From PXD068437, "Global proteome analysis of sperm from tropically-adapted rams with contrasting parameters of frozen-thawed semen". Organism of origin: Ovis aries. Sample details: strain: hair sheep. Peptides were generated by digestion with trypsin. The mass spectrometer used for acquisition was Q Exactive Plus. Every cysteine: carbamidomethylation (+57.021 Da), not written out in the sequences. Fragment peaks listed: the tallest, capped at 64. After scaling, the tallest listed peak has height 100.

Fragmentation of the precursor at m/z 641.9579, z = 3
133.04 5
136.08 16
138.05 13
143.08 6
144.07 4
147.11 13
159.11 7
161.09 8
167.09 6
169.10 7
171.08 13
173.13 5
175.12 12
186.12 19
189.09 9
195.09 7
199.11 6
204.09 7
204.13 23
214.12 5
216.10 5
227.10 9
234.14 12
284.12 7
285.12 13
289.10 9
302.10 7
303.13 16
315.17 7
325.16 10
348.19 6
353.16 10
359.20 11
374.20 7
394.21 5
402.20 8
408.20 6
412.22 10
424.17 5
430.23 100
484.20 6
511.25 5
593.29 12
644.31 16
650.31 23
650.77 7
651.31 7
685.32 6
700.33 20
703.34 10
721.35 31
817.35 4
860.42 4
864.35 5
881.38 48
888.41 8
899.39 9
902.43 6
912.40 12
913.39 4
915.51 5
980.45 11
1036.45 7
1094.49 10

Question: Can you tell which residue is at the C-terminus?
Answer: Lysine, K.

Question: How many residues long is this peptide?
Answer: A total of 17 residues.

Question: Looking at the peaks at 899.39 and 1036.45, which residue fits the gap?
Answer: Observed 137.06, residue mass 137.06, matched to histidine (H).

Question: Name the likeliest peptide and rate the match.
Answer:
  ASGHMGPLHHCDIYNSK (prob. 99%)

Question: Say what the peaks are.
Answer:
y1 +K	147.11
y2 +S	234.14
y3 +N	348.19
y4 +Y	511.25
y7 +CDI	899.39
y8 +H	1036.45
b3 +ASG	216.10
b4 +H	353.16
b5 +M	484.20
b9	888.41
b12++ +HCD	650.77
y6-H2O	721.35
y7-H2O	881.38
a4	325.16
a9	860.42
immonium C(cam)	133.04
immonium Y	136.08
Probable second peptide in the scan: STNVCAGYPEGK [z=2] - b2 189.09, y2 204.13, b3 303.13, b4 402.20, y4 430.23, y5 593.29, y6 650.31, y9 980.45, y10 1094.49